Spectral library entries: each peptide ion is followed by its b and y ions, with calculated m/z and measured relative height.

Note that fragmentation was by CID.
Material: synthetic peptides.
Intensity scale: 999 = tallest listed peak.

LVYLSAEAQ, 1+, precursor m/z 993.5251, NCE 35
1) 376.223 10 <b3>
2) 418.193 20 <y4>
3) 489.307 40 <b4>
4) 505.225 70 <y5>
5) 576.339 50 <b5>
6) 618.309 100 <y6>
7) 647.376 130 <b6>
8) 776.419 470 <b7>
9) 781.373 200 <y7>
10) 847.456 999 <b8>

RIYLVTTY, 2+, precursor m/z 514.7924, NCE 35
1) 182.081 250 <y1>
2) 270.192 10 <b2>
3) 283.129 250 <y2>
4) 373.732 10 <b6++>
5) 384.177 599 <y3>
6) 424.255 160 <b7++>
7) 433.256 30 <b3>
8) 483.245 80 <y4>
9) 546.340 90 <b4>
10) 596.329 20 <y5>
11) 645.408 999 <b5>
12) 746.456 350 <b6>
13) 759.392 20 <y6>
14) 847.504 649 <b7>

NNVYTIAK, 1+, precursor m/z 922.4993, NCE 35
1) 328.162 432 <b3>
2) 331.234 149 <y3>
3) 432.282 656 <y4>
4) 491.225 298 <b4>
5) 592.273 581 <b5>
6) 595.345 999 <y5>
7) 694.413 194 <y6>
8) 705.357 313 <b6>
9) 776.394 447 <b7>
10) 808.456 104 <y7>

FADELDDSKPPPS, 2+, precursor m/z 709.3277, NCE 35
1) 203.103 90 <y2>
2) 219.113 30 <b2>
3) 300.155 210 <y3>
4) 334.140 130 <b3>
5) 364.185 10 <y7++>
6) 397.208 989 <y4>
7) 463.182 120 <b4>
8) 478.240 30 <y9++>
9) 511.227 30 <b9++>
10) 525.303 260 <y5>
11) 542.761 30 <y10++>
12) 559.754 100 <b10++>
13) 576.266 300 <b5>
14) 600.275 250 <y11++>
15) 608.280 160 <b11++>
16) 612.335 340 <y6>
17) 635.794 60 <y12++>
18) 656.806 539 <b12++>
19) 691.293 769 <b6>
20) 727.362 240 <y7>
21) 806.320 220 <b7>
22) 842.389 909 <y8>
23) 893.352 280 <b8>
24) 955.473 390 <y9>
25) 1021.447 999 <b9>
26) 1084.516 80 <y10>
27) 1118.500 80 <b10>
28) 1199.543 160 <y11>
29) 1215.553 420 <b11>

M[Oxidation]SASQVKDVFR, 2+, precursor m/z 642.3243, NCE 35
1) 235.075 203 <b2>
2) 306.112 125 <b3>
3) 322.187 203 <y2>
4) 393.144 62 <b4>
5) 421.256 999 <y3>
6) 446.256 16 <y7++>
7) 489.772 250 <y8++>
8) 521.202 109 <b5>
9) 525.291 453 <y9++>
10) 536.283 671 <y4>
11) 555.268 125 <b10++>
12) 568.807 140 <y10++>
13) 620.271 312 <b6>
14) 664.378 687 <y5>
15) 748.366 47 <b7>
16) 763.446 531 <y6>
17) 863.393 640 <b8>
18) 891.505 234 <y7>
19) 962.461 140 <b9>
20) 978.537 656 <y8>
21) 1049.574 187 <y9>
22) 1109.530 140 <b10>
23) 1136.606 78 <y10>

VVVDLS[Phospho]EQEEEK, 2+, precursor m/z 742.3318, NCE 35
1) 276.155 20 <y2>
2) 298.213 50 <b3>
3) 405.198 50 <y3>
4) 413.239 60 <b4>
5) 526.324 80 <b5>
6) 534.241 70 <y4>
7) 536.216 20 <y8++>
8) 643.263 400 <y10++>
9) 662.299 90 <y5>
10) 693.322 999 <b6>
11) 791.342 50 <y6>
12) 822.365 10 <b7>
13) 950.423 20 <b8>
14) 958.340 220 <y7>
15) 1071.424 70 <y8>
16) 1079.466 20 <b9>
17) 1186.451 180 <y9>
18) 1208.508 30 <b10>
19) 1285.520 140 <y10>
20) 1337.551 30 <b11>

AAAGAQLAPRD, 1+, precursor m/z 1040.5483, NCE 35
1) 342.177 54 <b5>
2) 387.199 135 <y3>
3) 458.236 108 <y4>
4) 470.236 81 <b6>
5) 571.320 135 <y5>
6) 583.320 297 <b7>
7) 654.357 324 <b8>
8) 699.378 54 <y6>
9) 770.416 81 <y7>
10) 827.437 162 <y8>
11) 898.474 189 <y9>
12) 907.511 999 <b10>
13) 969.511 54 <y10>

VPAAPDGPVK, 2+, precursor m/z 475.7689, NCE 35
1) 197.128 50 <b2>
2) 268.166 30 <b3>
3) 306.671 30 <y6++>
4) 339.203 70 <b4>
5) 400.255 90 <y4>
6) 426.235 999 <y9++>
7) 551.282 60 <b6>
8) 612.335 210 <y6>
9) 683.372 80 <y7>
10) 754.409 230 <y8>
11) 804.425 20 <b9>
12) 851.462 40 <y9>

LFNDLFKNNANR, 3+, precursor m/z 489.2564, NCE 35
1) 175.119 30 <y1>
2) 261.160 170 <b2>
3) 289.162 100 <y2>
4) 358.694 210 <y6++>
5) 360.199 120 <y3>
6) 375.203 130 <b3>
7) 432.228 250 <y7++>
8) 439.742 20 <b7++>
9) 474.242 490 <y4>
10) 496.764 20 <b8++>
11) 546.283 160 <y9++>
12) 553.785 20 <b9++>
13) 588.285 30 <y5>
14) 589.304 20 <b10++>
15) 603.314 999 <b5>
16) 646.325 40 <b11++>
17) 676.839 769 <y11++>
18) 716.380 130 <y6>
19) 750.382 180 <b6>
20) 863.448 50 <y7>
21) 976.532 10 <y8>